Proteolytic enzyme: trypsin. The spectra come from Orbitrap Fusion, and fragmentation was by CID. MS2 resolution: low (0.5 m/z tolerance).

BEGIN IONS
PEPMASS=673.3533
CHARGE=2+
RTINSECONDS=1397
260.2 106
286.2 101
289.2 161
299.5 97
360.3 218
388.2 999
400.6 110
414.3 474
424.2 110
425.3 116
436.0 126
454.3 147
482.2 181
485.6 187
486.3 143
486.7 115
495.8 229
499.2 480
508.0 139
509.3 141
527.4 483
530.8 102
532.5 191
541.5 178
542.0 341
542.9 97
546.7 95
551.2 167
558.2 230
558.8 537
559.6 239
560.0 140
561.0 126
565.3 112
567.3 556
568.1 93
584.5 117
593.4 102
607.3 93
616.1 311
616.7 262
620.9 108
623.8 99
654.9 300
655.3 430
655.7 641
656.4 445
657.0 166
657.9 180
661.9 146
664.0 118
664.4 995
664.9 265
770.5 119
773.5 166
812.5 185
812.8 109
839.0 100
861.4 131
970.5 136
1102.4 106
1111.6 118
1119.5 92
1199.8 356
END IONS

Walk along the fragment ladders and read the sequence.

The precursor ion (m/z 673.3533, charge 2+) has a neutral mass of 1344.692 Da.

y ladder from the C-terminus, baseline water + proton = 19.018:
y 289.2: +270.2 = a mass that would fit N + R
y 360.3: +71.1 = A
y 861.4: +501.1 = a gap that this step does not resolve
y 1119.5: +258.1 = tentatively E + E
Intact peptide (MH+) less the final y ion: 226.2 = a mass that would fit E + P, or L/I + L/I

Reading from the N-terminal end, the b series starts at a proton (1.007):
b 770.5: +769.5 = a gap that this step does not resolve
b 1199.8: +429.3 = a gap that this step does not resolve
Subtract the last b ion from the whole peptide (MH+, less water): 127.9 = K/Q

b 770.5 plus y 861.4 differs from the neutral mass plus two protons by 285.2 = a mass that would fit E + R, or V + W
b 770.5 plus y 360.3 differs from the neutral mass plus two protons by 215.9 = a mass that would fit D + T, or E + S
b 1199.8 plus y 289.2 differs from the neutral mass plus two protons by 142.3 = tentatively A + A

Putting the steps together: [gap 226.2][gap 258.1][gap 285.2][gap 215.9]A[gap 142.3](K/Q). This is not a full sequence.

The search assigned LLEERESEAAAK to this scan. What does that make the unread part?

226.2 = LL (calculated 226.168)
258.1 = EE (calculated 258.085)
285.2 = RE (calculated 285.144)
215.9 = SE (calculated 216.075)
142.3 = AA (calculated 142.074)
The peptide's calculated mass is 1344.689 Da.

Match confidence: 99%
Fragment matches: y3 at 289.2, y4 at 360.3, y8 at 861.4, y10 at 1119.5, b6 at 770.5, b11 at 1199.8, prec-H2O^2 at 664.4